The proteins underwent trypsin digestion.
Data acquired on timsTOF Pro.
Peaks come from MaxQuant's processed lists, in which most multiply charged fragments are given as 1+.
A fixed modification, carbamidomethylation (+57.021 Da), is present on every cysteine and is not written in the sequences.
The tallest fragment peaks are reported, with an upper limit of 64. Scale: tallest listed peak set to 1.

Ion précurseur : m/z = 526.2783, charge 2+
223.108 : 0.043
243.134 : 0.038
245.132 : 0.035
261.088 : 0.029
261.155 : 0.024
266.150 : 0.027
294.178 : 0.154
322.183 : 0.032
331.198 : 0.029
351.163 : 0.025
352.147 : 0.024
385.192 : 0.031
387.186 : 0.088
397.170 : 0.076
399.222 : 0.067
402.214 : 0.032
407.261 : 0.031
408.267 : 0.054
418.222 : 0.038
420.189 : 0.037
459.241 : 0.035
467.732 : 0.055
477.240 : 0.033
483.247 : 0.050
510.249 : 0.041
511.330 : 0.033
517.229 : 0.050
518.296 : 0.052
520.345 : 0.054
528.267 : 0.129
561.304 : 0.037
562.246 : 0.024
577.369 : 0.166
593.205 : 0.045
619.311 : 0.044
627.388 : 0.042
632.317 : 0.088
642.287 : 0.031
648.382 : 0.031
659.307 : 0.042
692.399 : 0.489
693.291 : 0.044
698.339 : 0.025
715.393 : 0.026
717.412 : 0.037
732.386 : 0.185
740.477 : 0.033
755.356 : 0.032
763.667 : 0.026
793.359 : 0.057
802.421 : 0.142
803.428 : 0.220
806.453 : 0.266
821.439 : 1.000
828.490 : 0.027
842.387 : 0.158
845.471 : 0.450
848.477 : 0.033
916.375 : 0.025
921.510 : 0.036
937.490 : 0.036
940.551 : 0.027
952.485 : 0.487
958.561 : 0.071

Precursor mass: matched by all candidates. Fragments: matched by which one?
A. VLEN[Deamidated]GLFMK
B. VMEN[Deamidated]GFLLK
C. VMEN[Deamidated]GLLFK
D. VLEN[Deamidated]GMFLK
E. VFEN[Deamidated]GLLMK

Choose C, VMEN[Deamidated]GLLFK. Series b and y, matched ions: 1 for A, 5 for B, 7 for C, 2 for D and 1 for E.

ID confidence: confident, 99%
Explained peaks: y7 821.439, y6 692.399, y8 952.485, y7-H2O 803.428, y5 577.369, y2 294.178, int. N[Deamidated]GLL 399.222, y8-H2O++ 467.732, y4 520.345, y7-H2O++ 402.214, y3 407.261, int. ME 261.088